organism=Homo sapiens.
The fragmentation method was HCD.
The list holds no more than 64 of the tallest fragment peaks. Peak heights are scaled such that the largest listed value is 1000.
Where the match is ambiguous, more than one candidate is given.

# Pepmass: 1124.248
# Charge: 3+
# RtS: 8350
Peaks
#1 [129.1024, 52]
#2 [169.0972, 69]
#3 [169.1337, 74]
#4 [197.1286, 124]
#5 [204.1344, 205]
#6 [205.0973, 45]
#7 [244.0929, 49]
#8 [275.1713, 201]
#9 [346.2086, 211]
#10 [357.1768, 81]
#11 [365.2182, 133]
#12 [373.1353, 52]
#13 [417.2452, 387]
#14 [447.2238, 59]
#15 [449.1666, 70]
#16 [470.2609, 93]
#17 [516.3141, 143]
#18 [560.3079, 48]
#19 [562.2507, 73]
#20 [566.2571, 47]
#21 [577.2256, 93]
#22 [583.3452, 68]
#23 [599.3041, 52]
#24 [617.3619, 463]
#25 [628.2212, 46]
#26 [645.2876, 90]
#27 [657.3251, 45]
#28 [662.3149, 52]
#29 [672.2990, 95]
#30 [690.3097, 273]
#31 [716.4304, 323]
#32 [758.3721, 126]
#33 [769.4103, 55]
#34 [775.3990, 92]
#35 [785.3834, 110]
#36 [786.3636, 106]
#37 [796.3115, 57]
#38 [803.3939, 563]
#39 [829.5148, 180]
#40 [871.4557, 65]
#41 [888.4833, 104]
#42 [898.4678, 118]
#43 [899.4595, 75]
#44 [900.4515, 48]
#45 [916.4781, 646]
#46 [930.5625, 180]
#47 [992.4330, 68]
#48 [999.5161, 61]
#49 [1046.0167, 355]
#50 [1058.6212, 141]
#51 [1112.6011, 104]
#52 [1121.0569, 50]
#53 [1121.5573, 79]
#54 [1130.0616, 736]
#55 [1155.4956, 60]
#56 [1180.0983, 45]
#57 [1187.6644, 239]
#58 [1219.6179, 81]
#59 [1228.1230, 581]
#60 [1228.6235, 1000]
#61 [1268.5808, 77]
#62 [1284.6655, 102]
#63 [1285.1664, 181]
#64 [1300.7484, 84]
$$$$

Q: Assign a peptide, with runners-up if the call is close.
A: GFEDQILIPVPAPAGGDDDYIEQTLVTVAAAGK
P(correct): 99%
Not ruled out: nothing close

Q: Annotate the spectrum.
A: y_1-H2O at 129.1024, internal PA at 169.0972, internal PV-CO at 169.1337, internal PV at 197.1286, y_2 at 204.1344, b_2 at 205.0973, internal DQ at 244.0929, y_3 at 275.1713, y_4 at 346.2086, internal DQI at 357.1768, internal PVPA at 365.2182, internal EDQ at 373.1353, y_5 at 417.2452, b_4 at 449.1666, internal DQIL at 470.2609, y_6 at 516.3141, b_5 at 577.2256, y_7 at 617.3619, a_6 at 662.3149, b_6-H2O at 672.2990, b_6 at 690.3097, y_8 at 716.4304, a_7 at 775.3990, b_7-H2O at 785.3834, b_7-NH3 at 786.3636, b_7 at 803.3939, y_9 at 829.5148, a_8 at 888.4833, b_8-H2O at 898.4678, b_8-NH3 at 899.4595, b_8 at 916.4781, y_10 at 930.5625, y_21++ at 1046.0167, y_11 at 1058.6212, b_10 at 1112.6011, y_23-H2O++ at 1121.0569, y_23-NH3++ at 1121.5573, y_23++ at 1130.0616, y_12 at 1187.6644, y_25-NH3++ at 1219.6179, y_25++ at 1228.1230, y_25++ 13C at 1228.6235, y_26++ at 1284.6655, y_26++ 13C at 1285.1664, y_13 at 1300.7484

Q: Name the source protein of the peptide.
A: Transcriptional repressor protein YY1 (YY1, P25490), residues 126 to 158.

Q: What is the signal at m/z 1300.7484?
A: The ion at m/z 1300.7484 is y_13, corresponding to the last 13 residues (IEQTLVTVAAAGK), charge 1+.